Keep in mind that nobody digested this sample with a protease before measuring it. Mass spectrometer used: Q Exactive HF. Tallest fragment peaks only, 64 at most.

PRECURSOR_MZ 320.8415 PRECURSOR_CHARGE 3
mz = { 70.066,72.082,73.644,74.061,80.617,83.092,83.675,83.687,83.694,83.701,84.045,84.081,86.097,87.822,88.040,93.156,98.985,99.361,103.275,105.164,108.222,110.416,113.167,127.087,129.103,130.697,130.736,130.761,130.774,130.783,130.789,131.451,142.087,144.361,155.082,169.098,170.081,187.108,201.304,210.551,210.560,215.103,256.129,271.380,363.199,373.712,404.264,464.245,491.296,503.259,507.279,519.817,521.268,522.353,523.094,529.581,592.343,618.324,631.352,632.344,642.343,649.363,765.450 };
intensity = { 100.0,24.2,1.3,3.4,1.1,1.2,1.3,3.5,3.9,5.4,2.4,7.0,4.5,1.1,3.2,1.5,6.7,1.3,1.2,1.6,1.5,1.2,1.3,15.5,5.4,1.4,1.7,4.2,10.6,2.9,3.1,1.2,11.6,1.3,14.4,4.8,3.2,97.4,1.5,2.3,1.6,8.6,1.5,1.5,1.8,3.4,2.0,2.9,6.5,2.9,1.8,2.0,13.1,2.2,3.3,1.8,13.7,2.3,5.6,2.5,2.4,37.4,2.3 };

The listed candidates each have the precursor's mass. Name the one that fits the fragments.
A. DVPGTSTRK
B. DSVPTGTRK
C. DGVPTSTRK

Selected: A, DVPGTSTRK.

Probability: 0.99
Peaks accounted for: 74.06 y1 2+ | 404.26 y3 | 491.30 y4 | 592.34 y5 | 649.36 y6 | 373.71 y7 2+ | 215.10 b2 | 129.10 y1-H2O | 631.35 y6-H2O | 632.34 y6-NH3 | 88.04 a1 | 187.11 a2 | 127.09 int PG-CO | 155.08 int PG | 256.13 int PGT | 70.07 P immonium | 72.08 V immonium | 84.08 K-NH3 immonium